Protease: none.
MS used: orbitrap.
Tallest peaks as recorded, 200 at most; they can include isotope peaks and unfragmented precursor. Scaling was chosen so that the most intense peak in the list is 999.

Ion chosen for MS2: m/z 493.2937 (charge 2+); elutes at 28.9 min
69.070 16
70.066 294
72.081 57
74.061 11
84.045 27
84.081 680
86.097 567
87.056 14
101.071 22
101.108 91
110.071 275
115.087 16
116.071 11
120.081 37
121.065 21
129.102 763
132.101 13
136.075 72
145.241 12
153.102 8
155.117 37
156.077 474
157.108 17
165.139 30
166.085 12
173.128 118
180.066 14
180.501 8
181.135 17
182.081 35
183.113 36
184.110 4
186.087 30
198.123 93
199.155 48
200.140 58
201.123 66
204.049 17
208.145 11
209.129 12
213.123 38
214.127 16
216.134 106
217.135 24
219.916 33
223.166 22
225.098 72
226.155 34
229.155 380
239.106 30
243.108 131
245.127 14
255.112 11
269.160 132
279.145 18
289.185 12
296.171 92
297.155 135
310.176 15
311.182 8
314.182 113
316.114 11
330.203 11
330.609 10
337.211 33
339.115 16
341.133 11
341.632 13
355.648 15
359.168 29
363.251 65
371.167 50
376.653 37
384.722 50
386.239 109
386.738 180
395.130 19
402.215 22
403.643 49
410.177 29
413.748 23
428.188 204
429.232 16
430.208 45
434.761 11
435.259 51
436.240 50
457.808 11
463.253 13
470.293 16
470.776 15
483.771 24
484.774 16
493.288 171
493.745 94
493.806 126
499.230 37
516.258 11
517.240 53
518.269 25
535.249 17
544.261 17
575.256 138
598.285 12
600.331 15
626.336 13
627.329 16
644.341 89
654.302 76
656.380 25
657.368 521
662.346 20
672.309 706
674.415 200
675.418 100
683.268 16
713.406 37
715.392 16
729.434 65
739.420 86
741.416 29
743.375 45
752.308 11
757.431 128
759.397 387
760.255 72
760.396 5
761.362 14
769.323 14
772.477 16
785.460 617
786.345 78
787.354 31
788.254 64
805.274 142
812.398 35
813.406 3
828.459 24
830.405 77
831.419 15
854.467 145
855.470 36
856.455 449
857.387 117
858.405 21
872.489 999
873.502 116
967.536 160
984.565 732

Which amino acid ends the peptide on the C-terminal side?
Leucine or isoleucine, i.e. L/I.

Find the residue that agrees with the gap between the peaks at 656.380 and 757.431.
The distance between the peaks is 101.051, which fits the residue mass of threonine (T), 101.048.

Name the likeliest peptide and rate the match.
1) ISKGRNTPL, very high, 99%

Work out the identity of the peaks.
70.066: immonium P
74.061: immonium T
84.081: immonium K-NH3
86.097: immonium L/I
87.056: immonium N
101.108: immonium K
132.101: y1
173.128: a2
183.113: b2-H2O
201.123: b2
229.155: y2
330.203: y3
384.722: y7-NH3 2+
386.239: b4
656.380: b6
657.368: y6
729.434: a7
739.420: b7-H2O
757.431: b7
785.460: y7
872.489: y8
Looks chimeric with: KANPFGGASH (2+, m/z 493.25): y1 156.077, b2 200.140, y2 243.108, b3 314.182, y4 371.167, y5 428.188, y6 575.256, y7 672.309, y9 857.387